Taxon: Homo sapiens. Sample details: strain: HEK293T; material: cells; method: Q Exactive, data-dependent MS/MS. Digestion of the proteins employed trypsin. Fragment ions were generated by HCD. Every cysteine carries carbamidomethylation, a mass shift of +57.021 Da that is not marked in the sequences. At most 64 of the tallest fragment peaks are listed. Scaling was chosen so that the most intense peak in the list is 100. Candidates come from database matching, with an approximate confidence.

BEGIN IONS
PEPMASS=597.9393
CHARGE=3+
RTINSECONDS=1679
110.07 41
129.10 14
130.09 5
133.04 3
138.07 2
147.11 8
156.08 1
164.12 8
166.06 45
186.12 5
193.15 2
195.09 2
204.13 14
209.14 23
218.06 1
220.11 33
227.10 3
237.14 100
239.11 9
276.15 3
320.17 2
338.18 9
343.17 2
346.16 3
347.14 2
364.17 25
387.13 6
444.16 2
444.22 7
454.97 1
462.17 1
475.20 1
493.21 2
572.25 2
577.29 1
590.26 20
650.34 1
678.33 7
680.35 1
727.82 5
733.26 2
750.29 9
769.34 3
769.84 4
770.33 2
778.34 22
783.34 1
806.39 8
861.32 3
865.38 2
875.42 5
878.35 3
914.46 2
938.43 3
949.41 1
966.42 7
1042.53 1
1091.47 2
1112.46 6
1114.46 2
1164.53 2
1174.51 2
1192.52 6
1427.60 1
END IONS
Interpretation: VHTGERPHQCPECGK (confidence 99%)
Modified residues: only the fixed ones; Chemical formula: C72H114N26O24S2; Theoretical neutral mass: 1790.7941 Da; Order not shown by the fragments: V1-H2, G4-R6, P7-H8
What each peak is:
147.11	y1
204.13	y2
364.17	y3
493.21	y4
590.26	y5
750.29	y6
878.35	y7
1112.46	y9
727.82	y12²⁺
778.34	y13²⁺
237.14	b2
338.18	b3
680.35	b6
914.46	b8
129.10	y1-H2O
130.09	y1-NH3
186.12	y2-H2O
346.16	y3-H2O
347.14	y3-NH3
475.20	y4-H2O
572.25	y5-H2O
733.26	y6-NH3
861.32	y7-NH3
769.34	y13-H2O²⁺
320.17	b3-H2O
209.14	a2
218.06	internal CG
227.10	internal PE
239.11	internal HT
343.17	internal GER
387.13	internal CPE
444.16	internal PECG
444.22	internal TGER
110.07	immonium H
133.04	immonium C(cam)
769.84	y13-H2O²⁺+i